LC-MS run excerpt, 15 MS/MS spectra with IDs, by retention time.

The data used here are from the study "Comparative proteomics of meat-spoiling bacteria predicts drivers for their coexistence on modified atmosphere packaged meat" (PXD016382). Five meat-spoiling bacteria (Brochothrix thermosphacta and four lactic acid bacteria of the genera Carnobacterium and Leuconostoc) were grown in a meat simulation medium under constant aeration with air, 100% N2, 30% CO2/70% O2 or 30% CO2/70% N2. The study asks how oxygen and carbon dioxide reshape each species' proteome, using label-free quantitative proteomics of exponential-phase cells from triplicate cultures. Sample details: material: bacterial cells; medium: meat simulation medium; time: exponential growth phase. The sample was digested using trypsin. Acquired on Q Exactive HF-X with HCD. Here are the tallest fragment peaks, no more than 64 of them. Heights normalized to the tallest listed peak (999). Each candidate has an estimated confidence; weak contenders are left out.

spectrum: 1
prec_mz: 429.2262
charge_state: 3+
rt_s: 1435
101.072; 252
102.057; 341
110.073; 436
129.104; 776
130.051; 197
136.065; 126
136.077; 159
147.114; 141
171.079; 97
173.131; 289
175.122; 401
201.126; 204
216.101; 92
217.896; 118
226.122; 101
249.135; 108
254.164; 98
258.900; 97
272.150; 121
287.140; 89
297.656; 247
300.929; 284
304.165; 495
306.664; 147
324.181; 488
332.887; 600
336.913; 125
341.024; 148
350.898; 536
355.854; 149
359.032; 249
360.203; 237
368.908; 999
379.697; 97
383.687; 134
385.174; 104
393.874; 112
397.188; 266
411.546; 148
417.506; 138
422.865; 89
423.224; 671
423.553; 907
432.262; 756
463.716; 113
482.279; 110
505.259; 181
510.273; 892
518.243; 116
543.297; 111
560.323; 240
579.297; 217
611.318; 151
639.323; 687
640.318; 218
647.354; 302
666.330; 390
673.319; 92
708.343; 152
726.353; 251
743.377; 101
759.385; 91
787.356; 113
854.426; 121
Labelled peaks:
175.12,y1+
304.17,y2+
432.26,y3+
560.32,y4+
647.35,y5+
324.18,y5++
397.19,b3+
510.27,b4+
639.32,b5+
726.35,b6+
287.14,y2-NH3+
543.30,y4-NH3+
272.15,y4-NH3++
379.70,y6-H2O++
708.34,b6-H2O+
482.28,a4+
611.32,a5+
423.22,parent-H2O+++
423.55,parent-NH3+++
101.07,Imm-Q
102.06,Imm-E
Proposed peptide: (-17.03)-QRELESQKER [99%]
Protein's organism: Leuconostoc gelidum

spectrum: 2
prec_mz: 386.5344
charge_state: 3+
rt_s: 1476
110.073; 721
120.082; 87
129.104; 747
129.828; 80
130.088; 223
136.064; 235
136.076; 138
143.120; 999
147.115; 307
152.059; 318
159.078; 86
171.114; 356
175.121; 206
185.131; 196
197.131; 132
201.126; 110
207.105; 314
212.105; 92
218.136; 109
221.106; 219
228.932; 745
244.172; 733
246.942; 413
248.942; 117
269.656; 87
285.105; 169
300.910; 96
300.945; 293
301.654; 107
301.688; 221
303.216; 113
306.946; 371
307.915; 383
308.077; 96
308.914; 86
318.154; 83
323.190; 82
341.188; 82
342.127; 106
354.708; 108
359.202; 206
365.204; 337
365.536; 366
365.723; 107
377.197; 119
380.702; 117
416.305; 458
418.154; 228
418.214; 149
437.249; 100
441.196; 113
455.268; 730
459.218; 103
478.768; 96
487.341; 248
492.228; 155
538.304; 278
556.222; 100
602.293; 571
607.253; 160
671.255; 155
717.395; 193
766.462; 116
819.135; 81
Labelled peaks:
147.12,y1+
303.22,y2+
416.31,y3+
487.34,y4+
244.17,y4++
301.69,y5++
717.40,y6+
359.20,y6++
437.25,y8++
285.11,b2+
342.13,b3+
441.20,b4+
221.11,b4++
556.22,b5+
671.26,b6+
129.10,y1-H2O+
130.09,y1-NH3+
377.20,b4-CH4SO+
492.23,b5-CH4SO+
607.25,b6-CH4SO+
110.07,Imm-H
Proposed peptide: HM(+15.99)GVDDALRK [99%]

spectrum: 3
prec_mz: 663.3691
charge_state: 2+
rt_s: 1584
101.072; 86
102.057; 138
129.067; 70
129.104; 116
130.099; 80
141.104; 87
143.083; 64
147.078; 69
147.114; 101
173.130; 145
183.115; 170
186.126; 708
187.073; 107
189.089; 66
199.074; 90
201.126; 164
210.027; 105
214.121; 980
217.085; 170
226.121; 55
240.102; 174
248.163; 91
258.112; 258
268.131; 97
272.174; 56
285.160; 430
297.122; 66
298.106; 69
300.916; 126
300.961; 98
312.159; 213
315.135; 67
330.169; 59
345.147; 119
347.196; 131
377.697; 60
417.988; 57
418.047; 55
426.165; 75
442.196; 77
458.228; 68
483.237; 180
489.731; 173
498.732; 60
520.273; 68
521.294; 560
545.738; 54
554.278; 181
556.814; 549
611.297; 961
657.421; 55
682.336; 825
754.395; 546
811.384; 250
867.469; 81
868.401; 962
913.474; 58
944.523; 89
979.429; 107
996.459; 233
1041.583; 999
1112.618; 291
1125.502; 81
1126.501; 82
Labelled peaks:
147.11,y1+
248.16,y2+
944.52,y9+
1041.58,y10+
521.29,y10++
1112.62,y11+
556.81,y11++
214.12,b2+
285.16,b3+
129.10,y1-H2O+
268.13,b3-NH3+
186.13,a2+
Proposed peptide: NVAPTADRPGVTK [90%]

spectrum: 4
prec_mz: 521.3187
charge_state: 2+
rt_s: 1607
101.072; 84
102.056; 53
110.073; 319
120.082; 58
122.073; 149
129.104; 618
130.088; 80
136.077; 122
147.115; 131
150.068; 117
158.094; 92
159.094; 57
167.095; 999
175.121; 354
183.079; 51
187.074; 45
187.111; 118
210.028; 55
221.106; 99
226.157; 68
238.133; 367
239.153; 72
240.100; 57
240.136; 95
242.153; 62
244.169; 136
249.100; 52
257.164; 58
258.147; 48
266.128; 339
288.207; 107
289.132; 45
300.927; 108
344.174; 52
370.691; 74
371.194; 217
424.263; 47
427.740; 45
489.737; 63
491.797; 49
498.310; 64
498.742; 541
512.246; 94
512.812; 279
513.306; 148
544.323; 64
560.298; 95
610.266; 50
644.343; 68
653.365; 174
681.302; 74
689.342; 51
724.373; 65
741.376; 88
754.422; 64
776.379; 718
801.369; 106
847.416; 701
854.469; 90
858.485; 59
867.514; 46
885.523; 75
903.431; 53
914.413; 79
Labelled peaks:
175.12,y1+
288.21,y2+
544.32,y4+
885.52,y7+
498.31,b4+
754.42,b6+
867.51,b7+
158.09,y1-NH3+
239.15,b2-NH3+
512.81,parent-NH3++
101.07,Imm-Q
102.06,Imm-E
Proposed peptide: RVIEQQIR [90%]

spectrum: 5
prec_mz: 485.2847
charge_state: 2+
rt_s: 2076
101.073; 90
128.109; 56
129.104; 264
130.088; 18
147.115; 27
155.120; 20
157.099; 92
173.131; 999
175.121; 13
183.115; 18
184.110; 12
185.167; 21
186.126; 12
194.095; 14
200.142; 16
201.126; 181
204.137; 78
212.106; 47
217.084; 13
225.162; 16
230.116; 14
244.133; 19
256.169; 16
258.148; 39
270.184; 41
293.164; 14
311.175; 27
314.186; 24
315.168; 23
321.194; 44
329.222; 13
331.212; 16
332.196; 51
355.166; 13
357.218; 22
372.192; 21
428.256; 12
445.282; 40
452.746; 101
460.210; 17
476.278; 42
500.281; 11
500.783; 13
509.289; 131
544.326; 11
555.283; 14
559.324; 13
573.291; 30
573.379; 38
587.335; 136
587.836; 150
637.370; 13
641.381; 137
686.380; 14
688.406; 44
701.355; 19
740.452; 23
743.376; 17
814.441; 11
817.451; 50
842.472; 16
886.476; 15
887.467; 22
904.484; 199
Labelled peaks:
175.12,y1+
331.21,y3+
544.33,y5+
641.38,y6+
321.19,y6++
740.45,y7+
230.12,b2+
314.19,y3-NH3+
212.11,b2-H2O+
311.18,b3-H2O+
101.07,a1+
476.28,parent-H2O++
Proposed peptide: QTVPNVVGR [90%]

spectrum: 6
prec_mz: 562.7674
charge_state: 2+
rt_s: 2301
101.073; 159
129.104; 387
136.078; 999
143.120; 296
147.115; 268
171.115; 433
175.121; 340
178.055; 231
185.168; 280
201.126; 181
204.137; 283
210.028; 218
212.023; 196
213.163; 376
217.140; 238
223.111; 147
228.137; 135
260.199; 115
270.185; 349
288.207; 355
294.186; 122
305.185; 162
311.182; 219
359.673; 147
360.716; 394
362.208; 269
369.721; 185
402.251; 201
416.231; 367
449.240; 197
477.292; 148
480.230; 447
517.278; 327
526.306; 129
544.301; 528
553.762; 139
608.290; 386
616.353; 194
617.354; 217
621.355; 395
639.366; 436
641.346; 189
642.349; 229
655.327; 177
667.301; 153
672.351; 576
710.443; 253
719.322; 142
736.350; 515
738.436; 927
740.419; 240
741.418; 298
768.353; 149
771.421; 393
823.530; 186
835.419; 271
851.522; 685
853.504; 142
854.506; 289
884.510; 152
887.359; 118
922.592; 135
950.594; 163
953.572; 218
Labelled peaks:
147.12,y1+
294.19,y2+
667.30,y5+
768.35,y6+
101.07,a1+
553.76,parent-H2O++
Proposed peptide: QDLTDEEFK [90%]

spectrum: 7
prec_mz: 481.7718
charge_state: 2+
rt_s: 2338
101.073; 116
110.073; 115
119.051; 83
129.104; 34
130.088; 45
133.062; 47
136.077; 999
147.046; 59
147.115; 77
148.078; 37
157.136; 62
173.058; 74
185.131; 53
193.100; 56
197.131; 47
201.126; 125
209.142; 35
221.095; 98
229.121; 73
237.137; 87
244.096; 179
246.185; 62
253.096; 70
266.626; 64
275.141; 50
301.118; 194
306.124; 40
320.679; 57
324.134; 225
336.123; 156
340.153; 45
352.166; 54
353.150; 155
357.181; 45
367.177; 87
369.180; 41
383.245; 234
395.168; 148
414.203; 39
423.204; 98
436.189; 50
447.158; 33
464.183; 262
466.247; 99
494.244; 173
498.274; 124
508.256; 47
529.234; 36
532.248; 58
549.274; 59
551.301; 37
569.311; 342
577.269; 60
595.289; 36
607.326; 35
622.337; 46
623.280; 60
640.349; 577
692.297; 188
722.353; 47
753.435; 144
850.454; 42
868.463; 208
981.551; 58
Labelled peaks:
147.12,y1+
185.13,b2+
130.09,y1-NH3+
157.14,a2+
Proposed peptide: LAM(+15.99)ELLEK [85%]

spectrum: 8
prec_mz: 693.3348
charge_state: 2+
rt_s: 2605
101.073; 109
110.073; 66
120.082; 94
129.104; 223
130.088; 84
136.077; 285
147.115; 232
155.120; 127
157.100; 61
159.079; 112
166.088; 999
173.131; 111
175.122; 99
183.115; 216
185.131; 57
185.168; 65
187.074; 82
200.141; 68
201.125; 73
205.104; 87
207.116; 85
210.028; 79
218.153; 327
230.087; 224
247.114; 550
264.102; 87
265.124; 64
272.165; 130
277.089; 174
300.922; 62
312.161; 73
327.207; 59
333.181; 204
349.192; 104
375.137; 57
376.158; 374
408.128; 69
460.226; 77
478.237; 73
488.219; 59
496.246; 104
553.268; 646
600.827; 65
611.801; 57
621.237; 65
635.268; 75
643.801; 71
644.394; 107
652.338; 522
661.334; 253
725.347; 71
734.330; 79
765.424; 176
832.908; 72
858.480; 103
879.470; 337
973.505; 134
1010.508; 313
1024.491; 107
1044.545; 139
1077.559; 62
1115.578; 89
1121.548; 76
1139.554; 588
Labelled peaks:
147.12,y1+
218.15,y2+
333.18,y3+
496.25,y4+
553.27,y5+
652.34,y6+
765.42,y7+
879.47,y8+
1010.51,y9+
1139.55,y10+
643.80,y11++
247.11,b2+
376.16,b3+
734.33,b6+
129.10,y1-H2O+
130.09,y1-NH3+
200.14,y2-H2O+
201.13,y2-NH3+
478.24,y4-H2O+
1121.55,y10-H2O+
611.80,y11-CH4SO++
183.12,b2-CH4SO+
312.16,b3-CH4SO+
661.33,parent-CH4SO++
157.10,internal VG
159.08,internal DA-CO
187.07,internal DA
277.09,internal M(+15.99)E
327.21,internal NIV
375.14,internal EMN
408.13,internal M(+15.99)EM
136.08,Imm-Y
Proposed peptide: VM(+15.99)EMNIVGYDAK [99%]

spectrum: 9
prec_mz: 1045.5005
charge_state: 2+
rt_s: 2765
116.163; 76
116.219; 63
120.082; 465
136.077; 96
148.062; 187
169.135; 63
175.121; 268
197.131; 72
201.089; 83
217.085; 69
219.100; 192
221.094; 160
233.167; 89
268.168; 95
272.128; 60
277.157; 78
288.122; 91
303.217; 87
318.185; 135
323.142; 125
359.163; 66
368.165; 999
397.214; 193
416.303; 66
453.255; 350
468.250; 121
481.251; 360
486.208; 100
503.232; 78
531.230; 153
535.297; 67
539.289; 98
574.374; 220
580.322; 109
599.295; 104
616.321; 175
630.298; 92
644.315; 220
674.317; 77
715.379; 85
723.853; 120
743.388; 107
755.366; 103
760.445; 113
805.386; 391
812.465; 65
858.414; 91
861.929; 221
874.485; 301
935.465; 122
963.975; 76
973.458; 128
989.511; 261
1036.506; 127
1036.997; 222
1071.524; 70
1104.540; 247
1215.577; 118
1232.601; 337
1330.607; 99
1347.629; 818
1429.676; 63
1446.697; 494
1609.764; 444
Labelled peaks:
175.12,y1+
303.22,y2+
416.30,y3+
574.37,y5+
760.45,y7+
874.49,y8+
989.51,y9+
1104.54,y10+
1232.60,y11+
1347.63,y12+
674.32,y12++
1446.70,y13+
723.85,y13++
1609.76,y14+
805.39,y14++
861.93,y15++
935.47,y16++
963.98,y17++
221.09,b2+
368.17,b3+
481.25,b4+
644.32,b5+
743.39,b6+
858.41,b7+
1215.58,y11-NH3+
1330.61,y12-NH3+
1429.68,y13-NH3+
453.26,a4+
616.32,a5+
1036.51,parent-H2O++
1037.00,parent-NH3++
277.16,internal IY
288.12,internal EGT
318.19,internal GFI
120.08,Imm-F
136.08,Imm-Y
Proposed peptide: YGFIYVDQDDNGEGTLKR [90%]

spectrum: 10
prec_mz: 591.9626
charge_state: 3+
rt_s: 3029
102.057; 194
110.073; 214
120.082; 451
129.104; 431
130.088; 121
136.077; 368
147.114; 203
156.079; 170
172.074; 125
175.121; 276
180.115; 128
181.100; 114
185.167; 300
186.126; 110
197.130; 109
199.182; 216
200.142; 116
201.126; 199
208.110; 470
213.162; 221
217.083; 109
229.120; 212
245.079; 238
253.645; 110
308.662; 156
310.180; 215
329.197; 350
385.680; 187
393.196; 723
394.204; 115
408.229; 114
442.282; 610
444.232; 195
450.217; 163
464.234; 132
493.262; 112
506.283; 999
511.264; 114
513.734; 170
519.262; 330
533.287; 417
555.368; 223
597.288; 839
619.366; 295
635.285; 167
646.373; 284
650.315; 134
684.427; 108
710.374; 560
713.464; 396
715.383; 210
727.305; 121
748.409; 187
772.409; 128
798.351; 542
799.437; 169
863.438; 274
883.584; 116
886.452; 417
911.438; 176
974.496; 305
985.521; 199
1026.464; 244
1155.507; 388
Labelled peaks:
175.12,y1+
393.20,y3+
506.28,y4+
253.65,y4++
619.37,y5+
748.41,y6+
863.44,y7+
635.29,b6+
798.35,b7+
911.44,b8+
1026.46,b9+
513.73,b9++
1155.51,b10+
329.20,y3-CH4SO+
442.28,y4-CH4SO+
555.37,y5-CH4SO+
799.44,y7-CH4SO+
102.06,Imm-E
110.07,Imm-H
136.08,Imm-Y
Proposed peptide: APAHEEYIDEILAM(+15.99)R [99%]

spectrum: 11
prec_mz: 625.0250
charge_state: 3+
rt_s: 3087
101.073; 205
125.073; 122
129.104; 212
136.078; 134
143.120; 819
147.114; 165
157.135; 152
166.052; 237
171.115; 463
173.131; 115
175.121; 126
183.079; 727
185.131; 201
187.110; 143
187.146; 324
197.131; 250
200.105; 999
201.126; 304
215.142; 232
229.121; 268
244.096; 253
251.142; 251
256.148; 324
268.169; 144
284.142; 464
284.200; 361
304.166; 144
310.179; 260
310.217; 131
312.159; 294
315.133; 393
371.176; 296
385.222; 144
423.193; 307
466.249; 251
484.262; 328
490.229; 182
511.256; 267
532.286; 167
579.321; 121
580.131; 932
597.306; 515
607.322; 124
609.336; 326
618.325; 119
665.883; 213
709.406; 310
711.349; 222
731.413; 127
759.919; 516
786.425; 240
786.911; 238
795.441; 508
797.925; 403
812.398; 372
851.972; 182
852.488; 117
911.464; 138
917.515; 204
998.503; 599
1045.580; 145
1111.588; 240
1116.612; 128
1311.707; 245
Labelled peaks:
175.12,y1+
304.17,y2+
490.23,y4+
618.33,y5+
731.41,y6+
917.52,y8+
1045.58,y9+
1116.61,y10+
609.34,y11++
665.88,y12++
759.92,y14++
795.44,y15++
851.97,y16++
171.12,b2+
284.20,b3+
786.43,y15-H2O++
143.12,a2+
101.07,Imm-Q
Proposed peptide: GLLATSLTAQSVLKGEER [99%]

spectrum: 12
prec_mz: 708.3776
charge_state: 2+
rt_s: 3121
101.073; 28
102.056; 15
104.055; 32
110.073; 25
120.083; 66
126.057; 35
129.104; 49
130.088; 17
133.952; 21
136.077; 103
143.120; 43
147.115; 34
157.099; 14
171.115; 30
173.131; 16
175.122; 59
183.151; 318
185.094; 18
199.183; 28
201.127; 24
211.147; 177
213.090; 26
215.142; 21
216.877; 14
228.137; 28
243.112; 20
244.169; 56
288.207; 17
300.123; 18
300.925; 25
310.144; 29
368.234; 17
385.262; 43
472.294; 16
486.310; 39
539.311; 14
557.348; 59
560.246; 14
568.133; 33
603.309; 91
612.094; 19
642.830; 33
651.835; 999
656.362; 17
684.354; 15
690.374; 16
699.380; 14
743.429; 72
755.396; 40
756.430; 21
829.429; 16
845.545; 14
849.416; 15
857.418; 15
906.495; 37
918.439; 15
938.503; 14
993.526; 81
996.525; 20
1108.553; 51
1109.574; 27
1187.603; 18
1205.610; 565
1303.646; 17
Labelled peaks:
175.12,y1+
288.21,y2+
385.26,y3+
486.31,y4+
557.35,y5+
743.43,y6+
906.50,y7+
993.53,y8+
1108.55,y9+
1205.61,y10+
603.31,y10++
651.84,y11++
211.15,b2+
368.23,y3-NH3+
1187.60,y10-H2O+
642.83,y11-H2O++
183.15,a2+
699.38,parent-H2O++
185.09,internal PD-CO
213.09,internal PD
300.12,internal PDS
310.14,internal PPD
560.25,internal PPDSY
136.08,Imm-Y
Proposed peptide: LPPDSYWATPLR [99%]

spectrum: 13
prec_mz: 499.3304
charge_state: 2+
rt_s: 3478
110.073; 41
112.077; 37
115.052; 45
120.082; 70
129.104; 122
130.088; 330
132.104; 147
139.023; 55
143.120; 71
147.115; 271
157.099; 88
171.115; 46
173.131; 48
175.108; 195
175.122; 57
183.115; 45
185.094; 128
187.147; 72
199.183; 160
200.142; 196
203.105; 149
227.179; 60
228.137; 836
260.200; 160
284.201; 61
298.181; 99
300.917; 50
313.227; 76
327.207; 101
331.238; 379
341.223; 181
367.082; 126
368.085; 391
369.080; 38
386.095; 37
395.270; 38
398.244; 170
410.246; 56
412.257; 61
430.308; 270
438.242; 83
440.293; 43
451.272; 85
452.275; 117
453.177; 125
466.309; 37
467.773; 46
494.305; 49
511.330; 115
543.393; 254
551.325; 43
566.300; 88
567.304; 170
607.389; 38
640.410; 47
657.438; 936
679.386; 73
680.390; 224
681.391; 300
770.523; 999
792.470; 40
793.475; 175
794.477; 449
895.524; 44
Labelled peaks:
147.12,y1+
260.20,y2+
331.24,y3+
430.31,y4+
543.39,y5+
657.44,y6+
770.52,y7+
115.05,b2+
228.14,b3+
341.22,b4+
129.10,y1-H2O+
130.09,y1-NH3+
313.23,y3-H2O+
640.41,y6-NH3+
438.24,b5-NH3+
551.33,b6-NH3+
200.14,a3+
143.12,internal GI-CO
171.12,internal GI
199.18,internal IL-CO
227.18,internal IL
284.20,internal GIL
327.21,internal NLV
398.24,internal GILN
440.29,internal LNLV
Proposed peptide: GGILNLVALK [99%]
Protein's organism: Leuconostoc gelidum
Likely co-fragmented peptide: TTLLDYLR [z=2] - y1+ 175.12, b2+ 203.11, y3+ 451.27, y4+ 566.30, y5+ 679.39, y6+ 792.47

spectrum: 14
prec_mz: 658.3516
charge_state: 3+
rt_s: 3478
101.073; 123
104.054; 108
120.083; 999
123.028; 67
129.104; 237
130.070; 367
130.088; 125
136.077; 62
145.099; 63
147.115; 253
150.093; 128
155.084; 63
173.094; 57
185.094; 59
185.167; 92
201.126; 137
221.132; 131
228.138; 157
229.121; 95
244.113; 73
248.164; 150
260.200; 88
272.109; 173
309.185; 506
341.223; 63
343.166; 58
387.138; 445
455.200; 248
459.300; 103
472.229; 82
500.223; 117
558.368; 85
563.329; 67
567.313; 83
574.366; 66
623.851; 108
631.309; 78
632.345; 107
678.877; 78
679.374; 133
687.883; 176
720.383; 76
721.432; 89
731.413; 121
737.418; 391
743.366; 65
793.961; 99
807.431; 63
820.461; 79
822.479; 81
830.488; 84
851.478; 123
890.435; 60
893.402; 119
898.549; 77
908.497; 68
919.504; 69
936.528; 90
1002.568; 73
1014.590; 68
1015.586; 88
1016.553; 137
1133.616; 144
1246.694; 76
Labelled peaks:
147.12,y1+
248.16,y2+
574.37,y5+
721.43,y6+
822.48,y7+
936.53,y8+
743.37,b6+
890.44,b7+
129.10,y1-H2O+
130.09,y1-NH3+
919.50,y8-NH3+
101.07,Imm-Q
120.08,Imm-F
Proposed peptide: EKVQEEFFNTFNVLTK [90%]

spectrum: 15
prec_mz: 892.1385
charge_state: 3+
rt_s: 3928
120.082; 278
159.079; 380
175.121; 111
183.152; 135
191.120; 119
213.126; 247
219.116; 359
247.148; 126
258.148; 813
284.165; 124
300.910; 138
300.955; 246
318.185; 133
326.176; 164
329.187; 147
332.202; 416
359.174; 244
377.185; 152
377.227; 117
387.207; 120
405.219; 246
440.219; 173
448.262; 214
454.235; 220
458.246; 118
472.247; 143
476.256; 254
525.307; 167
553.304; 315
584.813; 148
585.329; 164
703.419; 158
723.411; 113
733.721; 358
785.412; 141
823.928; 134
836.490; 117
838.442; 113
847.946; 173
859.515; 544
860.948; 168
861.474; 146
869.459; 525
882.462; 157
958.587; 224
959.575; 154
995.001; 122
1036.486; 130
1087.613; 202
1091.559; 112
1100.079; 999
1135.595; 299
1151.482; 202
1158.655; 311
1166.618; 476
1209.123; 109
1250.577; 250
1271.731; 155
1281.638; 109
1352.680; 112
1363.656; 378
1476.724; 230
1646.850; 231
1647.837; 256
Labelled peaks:
1250.58,y10+
1363.66,y11+
1646.85,y14+
823.93,y14++
995.00,y17++
1100.08,y19++
1135.60,y20++
1209.12,y21++
159.08,b2+
258.15,b3+
405.22,b4+
476.26,b5+
1091.56,y19-NH3++
387.21,b4-H2O+
458.25,b5-H2O+
448.26,a5+
318.19,internal AVF
326.18,internal PLD
440.22,internal PLDN
553.30,internal PLDNI
120.08,Imm-F
Proposed peptide: SAVFAPLDNIGLIIVDEEHETTYK [90%]
Protein's organism: Leuconostoc gelidum